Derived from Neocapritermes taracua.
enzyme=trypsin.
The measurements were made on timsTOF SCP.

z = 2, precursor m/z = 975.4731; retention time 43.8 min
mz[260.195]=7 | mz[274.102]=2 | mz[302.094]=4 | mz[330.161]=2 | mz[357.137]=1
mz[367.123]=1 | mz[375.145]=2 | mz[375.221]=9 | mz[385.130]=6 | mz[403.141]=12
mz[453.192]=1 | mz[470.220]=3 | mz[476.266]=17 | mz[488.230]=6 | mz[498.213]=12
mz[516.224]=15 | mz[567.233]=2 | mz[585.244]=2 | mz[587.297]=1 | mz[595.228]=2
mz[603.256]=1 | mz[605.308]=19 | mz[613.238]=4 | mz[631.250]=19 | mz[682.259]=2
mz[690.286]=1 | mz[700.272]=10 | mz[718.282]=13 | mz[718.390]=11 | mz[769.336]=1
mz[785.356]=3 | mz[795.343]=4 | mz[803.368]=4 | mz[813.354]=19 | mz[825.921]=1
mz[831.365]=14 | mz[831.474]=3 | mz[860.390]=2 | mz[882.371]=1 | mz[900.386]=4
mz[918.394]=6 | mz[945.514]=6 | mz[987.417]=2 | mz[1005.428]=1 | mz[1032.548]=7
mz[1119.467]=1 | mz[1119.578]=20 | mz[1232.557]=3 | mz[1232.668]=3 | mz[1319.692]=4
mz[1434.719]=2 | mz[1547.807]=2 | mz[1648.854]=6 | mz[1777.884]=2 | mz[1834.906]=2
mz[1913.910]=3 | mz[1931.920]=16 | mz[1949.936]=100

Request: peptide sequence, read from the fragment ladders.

The 2+ precursor ion, m/z 975.4731, has neutral mass 1948.932 Da.

Reading from the C-terminal end, the y series starts at water plus a proton (19.018):
y2 260.195: +241.177 = a gap that could be K + L/I
y3 375.221: +115.026 = a mass that would fit D
y4 476.266: +101.045 = T
y5 605.308: +129.042 = E
y6 718.390: +113.082 = L/I
y7 831.474: +113.084 = L/I
y8 945.514: +114.040 = N
y9 1032.548: +87.034 = S
y10 1119.578: +87.030 = S
y11 1232.668: +113.090 = L/I
y12 1319.692: +87.024 = S
y13 1434.719: +115.027 = D
y14 1547.807: +113.088 = L/I
y15 1648.854: +101.047 = T
y16 1777.884: +129.030 = E
y17 1834.906: +57.022 = G
Final y -> MH+: 115.03 = a mass that would fit D

From a start of one proton (1.007), the b ions read from the N-terminal end:
b? 302.094: +301.087 = a gap that could be D + W
b? 403.141: +101.047 = T
b? 516.224: +113.083 = L/I
b? 631.250: +115.026 = D
b? 718.282: +87.032 = S
b? 831.365: +113.083 = L/I
b? 918.394: +87.029 = S
b? 1005.428: +87.034 = S
b? 1119.467: +114.039 = N
b? 1232.557: +113.090 = L/I

These singly charged ions give only part of the sequence: <gap 115.03>GETLDSLSSNLLET<gap 115.026><gap 241.177>. Leu and Ile weigh the same, so both are written L.

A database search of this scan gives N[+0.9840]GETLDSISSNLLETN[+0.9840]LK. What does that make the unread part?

Gap 115.03 -> N[+0.9840] (115.027)
Gap 115.026 -> N[+0.9840] (115.027)
Gap 241.177 -> LK (241.179)
Its calculated mass is 1948.948 Da, and the precursor gives 1948.932.

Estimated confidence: confident, 99%
Explained peaks: 260.195 y2, 274.102 a3, 302.094 b3, 330.161 internal TLD, 375.145 a4, 375.221 y3, 385.130 b4-H2O, 403.141 b4, 476.266 y4, 488.230 a5, 498.213 b5-H2O, 516.224 b5, 587.297 y5-H2O, 603.256 a6, 605.308 y5, 613.238 b6-H2O, 631.250 b6, 690.286 a7, 700.272 b7-H2O, 718.282 b7, 718.390 y6, 803.368 a8, 813.354 b8-H2O, 831.365 b8, 831.474 y7, 900.386 b9-H2O, 918.394 b9, 945.514 y8, 987.417 b10-H2O, 1005.428 b10, 1032.548 y9, 1119.467 b11, 1119.578 y10, 1232.557 b12, 1232.668 y11, 1319.692 y12, 1434.719 y13, 1547.807 y14, 1648.854 y15, 1777.884 y16, 1834.906 y17, 1949.936 precursor